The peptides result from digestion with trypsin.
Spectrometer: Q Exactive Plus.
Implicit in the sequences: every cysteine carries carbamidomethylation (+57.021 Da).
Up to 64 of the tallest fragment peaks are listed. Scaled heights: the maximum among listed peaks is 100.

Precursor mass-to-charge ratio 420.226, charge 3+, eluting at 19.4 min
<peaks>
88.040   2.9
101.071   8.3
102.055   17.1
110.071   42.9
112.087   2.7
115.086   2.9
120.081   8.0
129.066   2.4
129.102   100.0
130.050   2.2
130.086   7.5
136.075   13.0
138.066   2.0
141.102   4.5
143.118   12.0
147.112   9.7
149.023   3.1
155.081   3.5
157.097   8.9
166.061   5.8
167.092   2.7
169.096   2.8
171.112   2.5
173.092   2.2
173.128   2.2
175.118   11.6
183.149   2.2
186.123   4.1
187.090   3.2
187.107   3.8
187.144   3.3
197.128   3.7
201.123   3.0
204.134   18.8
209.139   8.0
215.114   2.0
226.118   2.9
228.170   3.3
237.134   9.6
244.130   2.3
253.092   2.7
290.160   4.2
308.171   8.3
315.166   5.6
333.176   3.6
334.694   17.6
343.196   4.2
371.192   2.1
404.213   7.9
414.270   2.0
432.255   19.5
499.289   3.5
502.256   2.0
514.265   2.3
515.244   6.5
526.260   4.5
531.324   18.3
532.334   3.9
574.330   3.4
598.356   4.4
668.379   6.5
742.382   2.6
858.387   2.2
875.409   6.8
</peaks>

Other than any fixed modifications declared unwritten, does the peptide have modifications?
Modifications to report: none.

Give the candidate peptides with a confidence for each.
GVVKDVEQAEGK
How sure: very high

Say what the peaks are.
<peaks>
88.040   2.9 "Imm-D"
101.071   8.3 "Imm-Q"
102.055   17.1 "Imm-E"
110.071   42.9 "unassigned"
112.087   2.7 "unassigned"
115.086   2.9 "unassigned"
120.081   8.0 "unassigned"
129.066   2.4 "unassigned"
129.102   100.0 "a2"
130.050   2.2 "unassigned"
130.086   7.5 "y1-NH3"
136.075   13.0 "unassigned"
138.066   2.0 "unassigned"
141.102   4.5 "unassigned"
143.118   12.0 "unassigned"
147.112   9.7 "y1"
149.023   3.1 "unassigned"
155.081   3.5 "unassigned"
157.097   8.9 "b2"
166.061   5.8 "unassigned"
167.092   2.7 "y3^2+"
169.096   2.8 "unassigned"
171.112   2.5 "unassigned"
173.092   2.2 "unassigned"
173.128   2.2 "unassigned"
175.118   11.6 "unassigned"
183.149   2.2 "unassigned"
186.123   4.1 "y2-H2O"
187.090   3.2 "unassigned"
187.107   3.8 "y2-NH3"
187.144   3.3 "unassigned"
197.128   3.7 "unassigned"
201.123   3.0 "unassigned"
204.134   18.8 "y2"
209.139   8.0 "unassigned"
215.114   2.0 "unassigned"
226.118   2.9 "unassigned"
228.170   3.3 "a3"
237.134   9.6 "unassigned"
244.130   2.3 "internal KD"
253.092   2.7 "unassigned"
290.160   4.2 "unassigned"
308.171   8.3 "unassigned"
315.166   5.6 "y3-H2O"
333.176   3.6 "y3"
334.694   17.6 "unassigned"
343.196   4.2 "internal VKD"
371.192   2.1 "unassigned"
404.213   7.9 "y4"
414.270   2.0 "unassigned"
432.255   19.5 "unassigned"
499.289   3.5 "b5"
502.256   2.0 "y9^2+"
514.265   2.3 "y5-H2O"
515.244   6.5 "y5-NH3"
526.260   4.5 "unassigned"
531.324   18.3 "unassigned"
532.334   3.9 "unassigned"
574.330   3.4 "unassigned"
598.356   4.4 "b6"
668.379   6.5 "unassigned"
742.382   2.6 "unassigned"
858.387   2.2 "y8-NH3"
875.409   6.8 "y8"
</peaks>

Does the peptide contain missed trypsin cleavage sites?
Yes; the enzyme missed 1, after K4.

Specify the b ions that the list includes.
b2, b5 and b6.